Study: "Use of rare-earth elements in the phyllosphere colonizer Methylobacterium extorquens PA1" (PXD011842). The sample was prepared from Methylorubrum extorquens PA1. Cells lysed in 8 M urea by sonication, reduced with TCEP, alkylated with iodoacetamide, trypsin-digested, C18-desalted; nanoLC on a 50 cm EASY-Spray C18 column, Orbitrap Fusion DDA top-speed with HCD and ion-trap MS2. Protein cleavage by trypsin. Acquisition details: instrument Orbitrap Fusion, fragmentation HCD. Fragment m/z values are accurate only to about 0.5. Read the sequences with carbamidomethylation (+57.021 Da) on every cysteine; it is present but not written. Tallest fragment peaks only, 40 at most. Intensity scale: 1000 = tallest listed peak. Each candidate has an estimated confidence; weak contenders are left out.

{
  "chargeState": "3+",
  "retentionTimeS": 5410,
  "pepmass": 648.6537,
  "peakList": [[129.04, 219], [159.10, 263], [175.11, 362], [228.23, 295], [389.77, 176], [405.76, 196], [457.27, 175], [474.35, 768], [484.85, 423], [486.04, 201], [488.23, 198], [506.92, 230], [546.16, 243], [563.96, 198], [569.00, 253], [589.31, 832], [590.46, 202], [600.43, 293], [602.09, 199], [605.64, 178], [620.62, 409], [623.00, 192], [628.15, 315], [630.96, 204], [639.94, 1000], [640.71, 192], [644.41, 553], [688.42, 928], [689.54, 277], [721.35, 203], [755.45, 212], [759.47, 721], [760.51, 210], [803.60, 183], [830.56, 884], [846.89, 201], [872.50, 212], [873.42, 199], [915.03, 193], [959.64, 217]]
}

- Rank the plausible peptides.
  GALNETNGDLEAAVDWLR
Probability correct: 99%

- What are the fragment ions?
  y1 = 175.11; y3 = 474.35; y4 = 589.31; y5 = 688.42; y6 = 759.47; y7 = 830.56; y8 = 959.64; y11(2+) = 623.00; b2 = 129.04; b9 = 872.50; y3-NH3 or a5 = 457.27; imm. W = 159.10; y4 isotope = 590.46; y5 isotope = 689.54; y6 isotope = 760.51

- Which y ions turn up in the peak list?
  y1, y3, y4, y5, y6, y7, y8 and y11.

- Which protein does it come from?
  Elongation factor Ts (tsf, A9W4G4), residues 25 to 42.

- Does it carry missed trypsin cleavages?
  No.